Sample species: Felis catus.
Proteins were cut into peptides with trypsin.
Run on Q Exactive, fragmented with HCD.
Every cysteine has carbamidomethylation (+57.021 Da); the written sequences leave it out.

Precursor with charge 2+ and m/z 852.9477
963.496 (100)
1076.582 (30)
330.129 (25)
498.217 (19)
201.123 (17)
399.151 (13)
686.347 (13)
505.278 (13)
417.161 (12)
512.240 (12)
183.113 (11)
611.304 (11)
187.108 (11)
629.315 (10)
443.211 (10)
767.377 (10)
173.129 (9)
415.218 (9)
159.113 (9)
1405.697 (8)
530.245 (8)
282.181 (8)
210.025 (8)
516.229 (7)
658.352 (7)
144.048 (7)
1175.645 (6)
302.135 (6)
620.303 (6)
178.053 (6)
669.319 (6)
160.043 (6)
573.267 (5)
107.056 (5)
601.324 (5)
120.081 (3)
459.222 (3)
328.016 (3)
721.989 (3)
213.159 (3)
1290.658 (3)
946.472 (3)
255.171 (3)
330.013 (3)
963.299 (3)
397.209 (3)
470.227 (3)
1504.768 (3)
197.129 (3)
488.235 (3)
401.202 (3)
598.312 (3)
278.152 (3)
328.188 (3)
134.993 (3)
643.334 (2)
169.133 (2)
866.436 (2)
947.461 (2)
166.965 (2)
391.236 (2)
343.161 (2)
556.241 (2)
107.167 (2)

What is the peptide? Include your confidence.
ISVDDVLPVFDNLMK
Match probability: 99%
Not ruled out: none

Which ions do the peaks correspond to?
120.08 -> Imm-F | 159.11 -> internal SV-CO | 169.13 -> internal PV-CO | 173.13 -> a2 | 183.11 -> b2-H2O | 187.11 -> internal SV | 197.13 -> internal PV | 201.12 -> b2 | 213.16 -> internal VL | 278.15 -> y2 | 282.18 -> b3-H2O | 302.14 -> internal SVD | 328.19 -> internal DVL | 330.13 -> internal VDD | 343.16 -> internal DNL | 391.24 -> y3 | 397.21 -> b4-H2O | 415.22 -> b4 | 417.16 -> internal SVDD | 443.21 -> internal DDVL | 459.22 -> internal PVFD | 505.28 -> y4 | 512.24 -> b5-H2O | 530.25 -> b5 | 573.27 -> internal PVFDN | 611.30 -> b6-H2O | 620.30 -> y5 | 629.32 -> b6 | 686.35 -> internal PVFDNL | 767.38 -> y6 | 866.44 -> y7 | 946.47 -> y8-NH3 | 963.50 -> y8 | 1076.58 -> y9 | 1175.65 -> y10 | 1290.66 -> y11 | 1405.70 -> y12 | 1504.77 -> y13

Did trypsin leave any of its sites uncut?
None were missed.

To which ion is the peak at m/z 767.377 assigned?
That's y6 at m/z 767.377, in other words the last 6 residues (FDNLMK), charge 1+.